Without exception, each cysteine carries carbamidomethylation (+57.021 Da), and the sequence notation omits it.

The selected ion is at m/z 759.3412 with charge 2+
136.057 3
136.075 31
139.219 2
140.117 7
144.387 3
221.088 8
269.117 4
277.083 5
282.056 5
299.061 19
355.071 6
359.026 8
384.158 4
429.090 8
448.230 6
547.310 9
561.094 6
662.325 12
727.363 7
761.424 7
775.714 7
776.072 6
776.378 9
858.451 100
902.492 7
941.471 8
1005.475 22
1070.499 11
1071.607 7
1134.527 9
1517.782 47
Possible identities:
  YGYEM(+15.99)PVDVLCR | 99%
Modified residues: oxidation on M5
Elemental formula: C66H100N16O21S2
Theoretical neutral mass: 1516.6690 Da
Precursor mass error: -0.8 ppm
Bonds covered: 7 of 11
Stretches of unproven order: Y1-G2, P6-V7, L10-R12
Labelled peaks: 858.451 is y7, 136.075 is Y immonium, 1005.475 is y8, 662.325 is y5, 1134.527 is y9, 547.310 is y4, 221.088 is b2, 448.230 is y3, 277.083 is EM(+15.99) internal, 384.158 is b3

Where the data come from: The sample was obtained from Drosophila melanogaster. S2 nuclear extract immunoprecipitated with antibody-coupled protein A Sepharose, SDS elution, TCA precipitation, SDC reduction/alkylation, trypsin digestion, SDB-RPS StageTip cleanup; nanoLC C18 reverse phase, Orbitrap Fusion Lumos, DDA with HCD. Sample details: strain: S2 cells; material: nuclear extract; extract: immunoprecipitation eluate. Protease used: trypsin. Spectra from Orbitrap Fusion Lumos.